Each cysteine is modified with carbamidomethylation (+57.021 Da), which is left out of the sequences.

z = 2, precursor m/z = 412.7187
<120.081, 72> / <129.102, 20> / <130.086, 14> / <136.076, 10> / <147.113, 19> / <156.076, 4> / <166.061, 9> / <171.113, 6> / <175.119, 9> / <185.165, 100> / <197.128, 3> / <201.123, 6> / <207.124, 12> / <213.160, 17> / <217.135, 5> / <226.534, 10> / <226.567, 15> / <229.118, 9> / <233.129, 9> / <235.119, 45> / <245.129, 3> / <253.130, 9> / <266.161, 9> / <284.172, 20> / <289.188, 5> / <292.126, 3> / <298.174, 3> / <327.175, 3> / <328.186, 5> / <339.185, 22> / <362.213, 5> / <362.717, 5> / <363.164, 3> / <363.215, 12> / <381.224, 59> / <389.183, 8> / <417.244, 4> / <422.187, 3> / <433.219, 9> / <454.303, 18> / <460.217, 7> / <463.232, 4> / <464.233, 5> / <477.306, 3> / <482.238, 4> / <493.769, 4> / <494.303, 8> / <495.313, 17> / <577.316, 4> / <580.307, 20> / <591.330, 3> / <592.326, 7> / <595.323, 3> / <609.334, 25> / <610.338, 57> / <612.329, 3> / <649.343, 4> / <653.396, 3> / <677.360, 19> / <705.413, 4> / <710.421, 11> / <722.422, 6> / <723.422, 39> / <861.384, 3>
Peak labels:
147.113 y1
289.188 y3
417.244 y4
580.307 y5
677.360 y6
339.185 y6++
245.129 b2
129.102 y1-H2O
130.086 y1-NH3
201.123 y2-NH3
217.135 a2
363.164 internal YQA
389.183 internal PYQ
460.217 internal PYQA
120.081 imm F
136.076 imm Y
Shortlist:
1) FPYQAAK | 0.98
Precursor error: +0.0 ppm; Matched intensity: 27%; Protein's organism: Fervidobacterium pennivorans; Order not fixed by the main ion series: none
Further peaks fit a co-eluting peptide: VLDLPHK, 2+, precursor 411.25. Ions: b2 213.160, y2 284.172, b3 328.186, y3 381.224, y5 609.334, y6 722.422

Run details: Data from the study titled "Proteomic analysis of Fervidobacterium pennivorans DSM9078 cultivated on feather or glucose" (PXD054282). In terms of species, the sample is from Fervidobacterium pennivorans DSM 9078. Experimental condition: strain: DSM 9078; genome: CP003260. Protein cleavage by trypsin. Which instrument? Orbitrap Exploris 480.